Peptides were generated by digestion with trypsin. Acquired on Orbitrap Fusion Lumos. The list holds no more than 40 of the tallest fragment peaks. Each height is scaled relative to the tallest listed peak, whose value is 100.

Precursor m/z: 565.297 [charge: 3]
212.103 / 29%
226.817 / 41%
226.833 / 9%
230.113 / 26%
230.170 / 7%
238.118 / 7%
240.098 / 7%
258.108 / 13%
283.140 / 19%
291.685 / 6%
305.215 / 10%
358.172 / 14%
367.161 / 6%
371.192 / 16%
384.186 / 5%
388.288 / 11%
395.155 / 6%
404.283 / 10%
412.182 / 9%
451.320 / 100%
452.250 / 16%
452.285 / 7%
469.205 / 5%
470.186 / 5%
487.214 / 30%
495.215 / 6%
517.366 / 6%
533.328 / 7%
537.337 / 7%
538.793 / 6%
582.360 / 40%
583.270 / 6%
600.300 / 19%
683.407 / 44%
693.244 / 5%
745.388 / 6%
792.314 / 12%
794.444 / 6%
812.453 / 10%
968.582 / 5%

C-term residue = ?
It is lysine (K).

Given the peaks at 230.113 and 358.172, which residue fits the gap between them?
Measured gap 128.059 versus residue mass 128.059: a match to glutamine (Q).

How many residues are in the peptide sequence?
The peptide is 12 residues long.

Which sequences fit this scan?
TQQEIPNAETMK(+304.21) (confident)

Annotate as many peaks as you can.
y1: 451.320
y2: 582.360
y2^2: 291.685
y3: 683.407
y4: 812.453
b2: 230.113
b3: 358.172
b4: 487.214
b5: 600.300
y4-18: 794.444
y7-18^2: 538.793
b2-18: 212.103
b4-18: 469.205
b4-17: 470.186
b5-17: 583.270
internal QE-18: 240.098
internal QE: 258.108
internal PNA: 283.140
internal QEI: 371.192
internal PNAE: 412.182
whole tag: 305.215